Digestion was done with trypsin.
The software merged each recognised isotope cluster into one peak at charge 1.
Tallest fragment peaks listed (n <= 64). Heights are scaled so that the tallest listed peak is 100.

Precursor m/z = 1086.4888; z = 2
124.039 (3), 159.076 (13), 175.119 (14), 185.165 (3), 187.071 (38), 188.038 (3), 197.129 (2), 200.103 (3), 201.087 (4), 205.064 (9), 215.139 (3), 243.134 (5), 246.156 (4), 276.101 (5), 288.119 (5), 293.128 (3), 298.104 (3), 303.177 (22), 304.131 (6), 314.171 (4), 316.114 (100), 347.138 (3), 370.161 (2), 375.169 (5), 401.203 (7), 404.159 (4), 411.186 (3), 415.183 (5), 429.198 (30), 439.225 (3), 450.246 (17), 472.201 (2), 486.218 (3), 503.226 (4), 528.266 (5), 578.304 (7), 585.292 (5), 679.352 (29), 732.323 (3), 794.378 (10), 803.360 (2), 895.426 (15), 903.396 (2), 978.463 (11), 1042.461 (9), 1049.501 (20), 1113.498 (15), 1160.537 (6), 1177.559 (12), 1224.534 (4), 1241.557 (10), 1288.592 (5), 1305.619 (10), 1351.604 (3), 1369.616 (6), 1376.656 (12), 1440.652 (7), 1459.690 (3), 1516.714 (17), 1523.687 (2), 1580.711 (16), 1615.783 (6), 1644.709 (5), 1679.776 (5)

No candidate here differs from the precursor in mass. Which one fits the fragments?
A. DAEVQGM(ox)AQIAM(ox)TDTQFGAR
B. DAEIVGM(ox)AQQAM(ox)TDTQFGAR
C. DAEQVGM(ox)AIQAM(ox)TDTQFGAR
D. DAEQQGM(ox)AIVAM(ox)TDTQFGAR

Answer: B

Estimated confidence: very high
Ions assigned:
159.076,a2+
175.119,y1+
187.071,b2+
200.103,internal AQ
201.087,internal AE
205.064,internal GM(ox)
215.139,internal EI-CO
243.134,internal EI
246.156,y2+
276.101,internal GM(ox)A
288.119,a3+
298.104,b3-H2O+
303.177,y3+
304.131,internal VGM(ox)
314.171,internal AEI
316.114,b3+
347.138,internal M(ox)AQ
375.169,internal VGM(ox)A
401.203,a4+
404.159,internal GM(ox)AQ
411.186,b4-H2O+
429.198,b4+
450.246,y4+
528.266,b5+
578.304,y5+
585.292,b6+
679.352,y6+
732.323,b7+
794.378,y7+
803.360,b8+
895.426,y8+
978.463,y9-CH4SO+
1042.461,y9+
1049.501,y10-CH4SO+
1113.498,y10+
1177.559,y11-CH4SO+
1224.534,y11-NH3+
1241.557,y11+
1305.619,y12-CH4SO+
1351.604,y12-H2O+
1369.616,y12+
1376.656,y13-CH4SO+
1440.652,y13+
1523.687,y14-CH4SO+
1580.711,y15-CH4SO+
1644.709,y15+
1679.776,y16-CH4SO+